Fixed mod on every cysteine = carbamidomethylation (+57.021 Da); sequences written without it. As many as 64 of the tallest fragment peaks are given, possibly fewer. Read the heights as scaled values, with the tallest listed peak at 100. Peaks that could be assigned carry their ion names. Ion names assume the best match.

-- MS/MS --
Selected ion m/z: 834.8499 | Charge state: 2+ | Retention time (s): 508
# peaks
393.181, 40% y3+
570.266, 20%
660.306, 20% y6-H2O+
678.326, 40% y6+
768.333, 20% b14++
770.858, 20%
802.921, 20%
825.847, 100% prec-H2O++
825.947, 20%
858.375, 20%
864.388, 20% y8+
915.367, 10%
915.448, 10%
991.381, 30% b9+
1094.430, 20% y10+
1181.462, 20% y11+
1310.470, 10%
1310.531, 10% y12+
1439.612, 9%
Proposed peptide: ETKESDDADGDIKMD
Confidence: 0.99
Not ruled out: n/a
Modified residues: none
Molecular formula: C65H105N17O32S
Theoretical neutral mass: 1667.6832 Da
Bond coverage: 7 of 14
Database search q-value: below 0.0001
Order not shown by the fragments: E1-K3, A8-D9, G10-I12, K13-M14

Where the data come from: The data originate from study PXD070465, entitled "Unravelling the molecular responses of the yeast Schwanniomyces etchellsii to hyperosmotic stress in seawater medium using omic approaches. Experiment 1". Cells lysed, protein cleaned on 1D SDS-PAGE gel, trypsin digestion; nanoLC C18, 45 min gradient, TripleTOF 6600plus in SWATH mode, spectral library from gel slices. Recorded for this sample: organism: Schwanniomyces etchellsii; strain: CECT 11406; material: yeast cells. The peptides come from proteins digested with trypsin. Acquisition was done on TripleTOF 6600+.